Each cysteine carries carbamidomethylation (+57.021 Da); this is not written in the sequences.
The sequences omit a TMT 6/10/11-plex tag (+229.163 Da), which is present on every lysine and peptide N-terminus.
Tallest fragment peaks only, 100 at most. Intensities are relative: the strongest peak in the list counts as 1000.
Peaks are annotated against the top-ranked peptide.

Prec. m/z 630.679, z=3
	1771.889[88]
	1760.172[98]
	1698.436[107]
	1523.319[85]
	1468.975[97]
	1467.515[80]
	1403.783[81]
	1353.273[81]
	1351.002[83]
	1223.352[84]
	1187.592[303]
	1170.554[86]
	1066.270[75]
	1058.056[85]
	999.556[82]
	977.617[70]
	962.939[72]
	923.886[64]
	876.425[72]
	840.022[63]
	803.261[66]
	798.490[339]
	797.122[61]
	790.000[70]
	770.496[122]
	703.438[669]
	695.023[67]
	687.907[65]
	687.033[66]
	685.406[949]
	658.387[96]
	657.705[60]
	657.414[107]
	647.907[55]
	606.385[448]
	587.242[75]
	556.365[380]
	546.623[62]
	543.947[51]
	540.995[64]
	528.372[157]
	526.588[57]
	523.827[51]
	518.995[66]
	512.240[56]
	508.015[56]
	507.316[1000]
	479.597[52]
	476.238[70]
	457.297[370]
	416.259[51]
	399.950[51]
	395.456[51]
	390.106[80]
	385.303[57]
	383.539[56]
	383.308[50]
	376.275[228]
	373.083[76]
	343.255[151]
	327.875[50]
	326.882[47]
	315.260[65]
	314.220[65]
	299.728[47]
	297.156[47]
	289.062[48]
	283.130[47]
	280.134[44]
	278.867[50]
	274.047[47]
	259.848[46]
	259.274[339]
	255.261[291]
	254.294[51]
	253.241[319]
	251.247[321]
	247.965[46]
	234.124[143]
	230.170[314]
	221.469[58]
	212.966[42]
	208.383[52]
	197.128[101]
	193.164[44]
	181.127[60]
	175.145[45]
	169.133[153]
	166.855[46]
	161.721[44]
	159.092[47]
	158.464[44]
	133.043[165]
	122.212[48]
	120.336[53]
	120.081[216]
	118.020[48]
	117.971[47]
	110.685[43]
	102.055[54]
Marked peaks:
| m/z | ion |
|---|---|
| 376.275 | y1 +K |
| 507.316 | y2 +M |
| 606.385 | y3 +V |
| 703.438 | y4 +P |
| 343.255 | b1 +I |
| 457.297 | b2 +N |
| 556.365 | b3 +V |
| 685.406 | b4 +E |
| 798.490 | b5 +L |
| 1187.592 | b8 +CND |
| 315.260 | a1 |
| 528.372 | a3 |
| 657.414 | a4 |
| 770.496 | a5 |
| 169.133 | internal PV-CO |
| 197.128 | internal PV |
| 390.106 | internal CND |
| 102.055 | imm E |
| 133.043 | imm C(cam) |
| 230.170 | cleaved tag |
Sequences that fit:
  INVELCNDPVMK [0.99]
Modified residues: only the fixed ones | Chemical formula: C76[13C]8H142N18[15N]2O24S2 | Bonds covered: 9 of 11 | Organism: Mytilus galloprovincialis | Observed mass: 1889.015 Da

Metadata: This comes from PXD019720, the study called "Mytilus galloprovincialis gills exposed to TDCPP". Sample organism: Mytilus galloprovincialis. Recorded for this sample: run type: fraction series; material: gills; mixed conditions: control, solvent control (acetone) and TDCPP 10 µg/L at 7 and 28 days; extract: high pH reversed-phase peptide fraction; fraction: fraction 4. Peptides were produced with trypsin as the protease. Measured on LTQ Orbitrap Elite.